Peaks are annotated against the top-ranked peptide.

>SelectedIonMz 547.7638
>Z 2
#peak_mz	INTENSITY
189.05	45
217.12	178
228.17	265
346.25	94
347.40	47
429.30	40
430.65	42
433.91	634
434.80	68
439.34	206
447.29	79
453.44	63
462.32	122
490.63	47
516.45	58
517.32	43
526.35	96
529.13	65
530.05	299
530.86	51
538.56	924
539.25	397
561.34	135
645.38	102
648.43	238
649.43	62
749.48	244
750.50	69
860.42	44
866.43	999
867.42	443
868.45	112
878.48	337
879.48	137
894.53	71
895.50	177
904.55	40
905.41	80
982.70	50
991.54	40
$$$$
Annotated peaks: 462.32 is y4, 561.34 is y5 +V, 648.43 is y6 +S, 749.48 is y7 +T, 878.48 is y8 +E, 217.12 is b2 +TD, 346.25 is b3 +E, 447.29 is b4 +T, 860.42 is y8-H2O, 429.30 is b4-H2O, 189.05 is a2, 538.56 is precursor-H2O++, 649.43 is y6 13C, 750.50 is y7 13C, 879.48 is y8 13C
Candidates, best first:
1. TDETSVDLSK - 0.99
Calculated monoisotopic mass: 1093.5139 Da; Error: -0.8 ppm; Bonds covered: 5 of 9; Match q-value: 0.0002; Measured neutral mass: 1093.513 Da

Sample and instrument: Species in the dataset: Bathymodiolus thermophilus and Bathymodiolus azoricus. Experimental condition: material: gill tissue. Cleavage enzyme: trypsin. Fragments were measured at unit resolution, so match them within 0.5 m/z.